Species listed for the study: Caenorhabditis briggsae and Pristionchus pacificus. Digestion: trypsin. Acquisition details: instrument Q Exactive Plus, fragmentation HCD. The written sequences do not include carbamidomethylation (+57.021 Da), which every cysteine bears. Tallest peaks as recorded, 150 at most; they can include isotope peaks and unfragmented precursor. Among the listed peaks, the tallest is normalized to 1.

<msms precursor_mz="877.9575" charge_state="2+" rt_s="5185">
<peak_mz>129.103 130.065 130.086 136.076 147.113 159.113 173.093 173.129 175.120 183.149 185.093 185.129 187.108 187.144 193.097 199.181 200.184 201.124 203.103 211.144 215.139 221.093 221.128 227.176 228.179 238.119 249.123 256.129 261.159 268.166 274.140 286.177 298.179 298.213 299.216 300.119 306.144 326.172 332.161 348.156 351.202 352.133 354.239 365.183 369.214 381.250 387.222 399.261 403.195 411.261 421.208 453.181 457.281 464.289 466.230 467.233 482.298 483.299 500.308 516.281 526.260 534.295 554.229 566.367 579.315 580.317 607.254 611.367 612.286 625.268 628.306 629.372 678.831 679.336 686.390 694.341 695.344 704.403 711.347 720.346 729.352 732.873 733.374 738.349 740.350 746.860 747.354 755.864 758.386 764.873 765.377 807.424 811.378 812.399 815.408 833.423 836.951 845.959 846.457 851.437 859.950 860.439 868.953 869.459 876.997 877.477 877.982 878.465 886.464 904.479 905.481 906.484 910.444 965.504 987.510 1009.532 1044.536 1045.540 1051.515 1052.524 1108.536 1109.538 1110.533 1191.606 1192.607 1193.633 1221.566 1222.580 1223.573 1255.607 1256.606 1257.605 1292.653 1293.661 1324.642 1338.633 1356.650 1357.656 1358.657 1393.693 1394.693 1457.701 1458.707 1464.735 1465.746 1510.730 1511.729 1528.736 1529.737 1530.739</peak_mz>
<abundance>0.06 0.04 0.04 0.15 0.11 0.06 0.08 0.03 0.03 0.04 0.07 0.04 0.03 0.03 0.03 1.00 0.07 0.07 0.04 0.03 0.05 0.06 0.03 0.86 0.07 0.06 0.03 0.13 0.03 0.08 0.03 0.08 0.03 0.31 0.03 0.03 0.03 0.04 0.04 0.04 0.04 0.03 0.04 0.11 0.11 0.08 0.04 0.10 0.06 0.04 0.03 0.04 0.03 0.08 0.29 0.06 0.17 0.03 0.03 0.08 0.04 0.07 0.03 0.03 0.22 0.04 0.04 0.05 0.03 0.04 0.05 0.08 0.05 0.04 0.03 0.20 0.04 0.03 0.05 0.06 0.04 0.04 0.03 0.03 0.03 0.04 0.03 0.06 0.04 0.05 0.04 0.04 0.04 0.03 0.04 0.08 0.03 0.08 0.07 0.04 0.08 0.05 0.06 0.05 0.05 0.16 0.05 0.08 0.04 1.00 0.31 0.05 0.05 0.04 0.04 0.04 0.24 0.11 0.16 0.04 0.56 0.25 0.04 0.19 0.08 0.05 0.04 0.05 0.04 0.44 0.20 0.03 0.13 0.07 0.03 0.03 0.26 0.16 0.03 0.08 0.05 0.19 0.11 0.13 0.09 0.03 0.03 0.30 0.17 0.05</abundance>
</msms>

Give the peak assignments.
| m/z | ion |
|---|---|
| 129.103 | y1-H2O |
| 130.086 | y1-NH3 |
| 147.113 | y1 |
| 173.093 | AT internal |
| 183.149 | PL-CO internal |
| 185.093 | TT-H2O internal |
| 185.129 | IA internal |
| 187.144 | IT-CO internal |
| 199.181 | a2 |
| 200.184 | a2 isotope |
| 203.103 | TT internal |
| 211.144 | PL internal |
| 215.139 | IT internal |
| 221.128 | TF-CO internal |
| 227.176 | b2 |
| 228.179 | b2 isotope |
| 249.123 | TF internal |
| 256.129 | ATT-H2O internal |
| 268.166 | IAT-H2O internal |
| 274.140 | ATT internal |
| 286.177 | IAT internal |
| 298.213 | b3 |
| 299.216 | b3 isotope |
| 306.144 | TFG internal |
| 326.172 | PLD internal |
| 348.156 | y2-NH3 |
| 352.133 | FGM[Oxidation] internal |
| 365.183 | y2 |
| 381.250 | b4-H2O |
| 387.222 | IATT internal |
| 399.261 | b4 |
| 421.208 | ATTF internal |
| 453.181 | TFGM[Oxidation] internal |
| 466.230 | y3 |
| 467.233 | y3 isotope |
| 482.298 | b5-H2O |
| 483.299 | b5-H2O isotope |
| 500.308 | b5 |
| 526.260 | y8++ |
| 579.315 | y4 |
| 580.317 | y4 isotope |
| 628.306 | y10++ |
| 629.372 | b6-H2O |
| 678.831 | y11++ |
| 679.336 | y11++ isotope |
| 686.390 | b7-H2O |
| 694.341 | y5 |
| 695.344 | y5 isotope |
| 704.403 | b7 |
| 720.346 | y12-H2O++ |
| 729.352 | y12++ |
| 732.873 | y13-CH4SO++ |
| 733.374 | y13-CH4SO++ isotope |
| 755.864 | y13-H2O++ |
| 764.873 | y13++ |
| 765.377 | y13++ isotope |
| 807.424 | y6 |
| 833.423 | b8-H2O |
| 845.959 | prec-CH4SO++ |
| 846.457 | prec-CH4SO++ isotope |
| 851.437 | b8 |
| 868.953 | prec-H2O++ |
| 869.459 | prec-H2O++ isotope |
| 886.464 | y7-H2O |
| 904.479 | y7 |
| 905.481 | y7 isotope |
| 906.484 | y7 2nd isotope |
| 987.510 | y8-CH4SO |
| 1044.536 | y9-CH4SO |
| 1045.540 | y9-CH4SO isotope |
| 1051.515 | y8 |
| 1052.524 | y8 isotope |
| 1108.536 | y9 |
| 1109.538 | y9 isotope |
| 1110.533 | y9 2nd isotope |
| 1191.606 | y10-CH4SO |
| 1192.607 | y10-CH4SO isotope |
| 1255.607 | y10 |
| 1256.606 | y10 isotope |
| 1257.605 | y10 2nd isotope |
| 1292.653 | y11-CH4SO |
| 1293.661 | y11-CH4SO isotope |
| 1338.633 | y11-H2O |
| 1356.650 | y11 |
| 1357.656 | y11 isotope |
| 1358.657 | y11 2nd isotope |
| 1393.693 | y12-CH4SO |
| 1394.693 | y12-CH4SO isotope |
| 1457.701 | y12 |
| 1458.707 | y12 isotope |
| 1464.735 | y13-CH4SO |
| 1465.746 | y13-CH4SO isotope |
| 1510.730 | y13-H2O |
| 1511.729 | y13-H2O isotope |
| 1528.736 | y13 |
| 1529.737 | y13 isotope |
| 1530.739 | y13 2nd isotope |

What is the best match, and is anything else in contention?
IIATTFGM[Oxidation]PLDITW[Dioxidation]K 90%